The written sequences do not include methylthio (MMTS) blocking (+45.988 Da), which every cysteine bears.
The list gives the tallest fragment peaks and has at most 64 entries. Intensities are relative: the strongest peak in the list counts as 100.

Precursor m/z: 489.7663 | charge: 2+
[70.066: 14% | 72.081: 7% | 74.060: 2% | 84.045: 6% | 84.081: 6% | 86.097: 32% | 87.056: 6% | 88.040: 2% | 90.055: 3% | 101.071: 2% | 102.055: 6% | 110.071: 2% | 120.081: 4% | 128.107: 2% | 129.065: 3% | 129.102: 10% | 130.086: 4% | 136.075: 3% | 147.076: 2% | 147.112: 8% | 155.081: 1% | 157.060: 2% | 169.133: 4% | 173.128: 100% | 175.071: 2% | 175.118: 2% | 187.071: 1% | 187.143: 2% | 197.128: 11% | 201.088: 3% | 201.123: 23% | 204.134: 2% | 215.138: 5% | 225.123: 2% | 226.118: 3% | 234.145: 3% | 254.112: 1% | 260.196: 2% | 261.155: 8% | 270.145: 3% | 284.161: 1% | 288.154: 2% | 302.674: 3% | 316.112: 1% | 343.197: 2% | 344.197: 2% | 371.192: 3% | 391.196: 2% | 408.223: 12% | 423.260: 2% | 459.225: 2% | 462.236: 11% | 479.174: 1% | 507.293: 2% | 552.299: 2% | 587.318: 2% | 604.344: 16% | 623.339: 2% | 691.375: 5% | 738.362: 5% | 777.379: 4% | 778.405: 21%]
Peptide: SLSSPVFNK [almost certain]
Modified residues: none; Molecular formula: C44H71N11O14; Mass error: -0.2 ppm; Intensity explained: 78%; Cleavages seen: 7 of 8; Taxon: Saccharomyces cerevisiae; Precursor neutral mass: 977.518 Da; Order not fixed by the main ion series: S1-L2
Peaks accounted for: [(70.066, "immonium P"), (72.081, "immonium V"), (84.081, "immonium K-NH3"), (86.097, "immonium L/I"), (87.056, "immonium N"), (120.081, "immonium F"), (129.102, "y1-H2O"), (130.086, "y1-NH3"), (147.076, "internal SS-CO"), (147.112, "y1"), (157.060, "internal SS-H2O"), (169.133, "internal PV-CO"), (173.128, "a2"), (175.071, "internal SS"), (197.128, "internal PV"), (201.123, "b2"), (261.155, "y2"), (270.145, "b3-H2O"), (284.161, "internal SPV"), (288.154, "b3"), (302.674, "y5²⁺"), (344.197, "internal PVF"), (371.192, "internal SSPV"), (391.196, "y3-NH3"), (408.223, "y3"), (507.293, "y4"), (587.318, "y5-NH3"), (604.344, "y5"), (691.375, "y6"), (778.405, "y7")]

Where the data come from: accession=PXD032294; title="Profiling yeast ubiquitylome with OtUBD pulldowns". The origin of the sample is Saccharomyces cerevisiae. Enzyme: trypsin. Note that the instrument was Q Exactive.